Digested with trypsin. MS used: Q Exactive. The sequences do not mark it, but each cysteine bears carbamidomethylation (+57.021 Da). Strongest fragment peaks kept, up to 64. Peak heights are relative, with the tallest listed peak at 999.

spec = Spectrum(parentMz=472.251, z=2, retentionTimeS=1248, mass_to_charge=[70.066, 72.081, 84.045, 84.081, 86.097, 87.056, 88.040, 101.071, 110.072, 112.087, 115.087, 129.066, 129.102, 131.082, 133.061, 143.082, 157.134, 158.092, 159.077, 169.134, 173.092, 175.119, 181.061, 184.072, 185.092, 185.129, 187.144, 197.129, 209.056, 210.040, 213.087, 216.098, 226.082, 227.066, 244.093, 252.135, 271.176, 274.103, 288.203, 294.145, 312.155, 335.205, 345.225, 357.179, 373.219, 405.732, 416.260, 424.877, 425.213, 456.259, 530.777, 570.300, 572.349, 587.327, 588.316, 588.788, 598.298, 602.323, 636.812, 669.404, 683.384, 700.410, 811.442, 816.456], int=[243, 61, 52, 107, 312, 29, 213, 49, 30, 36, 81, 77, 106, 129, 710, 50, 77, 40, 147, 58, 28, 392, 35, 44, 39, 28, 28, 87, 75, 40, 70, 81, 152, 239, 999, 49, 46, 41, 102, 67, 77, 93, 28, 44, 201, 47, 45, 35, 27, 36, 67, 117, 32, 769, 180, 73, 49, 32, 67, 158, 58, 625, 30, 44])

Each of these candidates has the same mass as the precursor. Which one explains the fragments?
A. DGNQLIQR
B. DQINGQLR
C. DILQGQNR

Answer: B
Compare the matched b and y ions: 2 for A, 7 for B and 1 for C.

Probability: 99%
Fragment matches: 175.12 = y(1), 288.20 = y(2), 416.26 = y(3), 587.33 = y(5), 700.41 = y(6), 244.09 = b(2), 357.18 = b(3), 158.09 = y(1)-NH3, 271.18 = y(2)-NH3, 456.26 = y(4)-NH3, 570.30 = y(5)-NH3, 683.38 = y(6)-NH3, 811.44 = y(7)-NH3, 226.08 = b(2)-H2O, 227.07 = b(2)-NH3, 88.04 = a(1), 216.10 = a(2), 84.05 = imm Q-NH3, 86.10 = imm L/I, 87.06 = imm N, 101.07 = imm Q, 112.09 = imm R-NH3
Looks chimeric with: SADPVQAVR, 2+, precursor 471.75. Ions: 159.08 = b(2), 274.10 = b(3), 345.23 = y(3), 572.35 = y(5), 669.40 = y(6)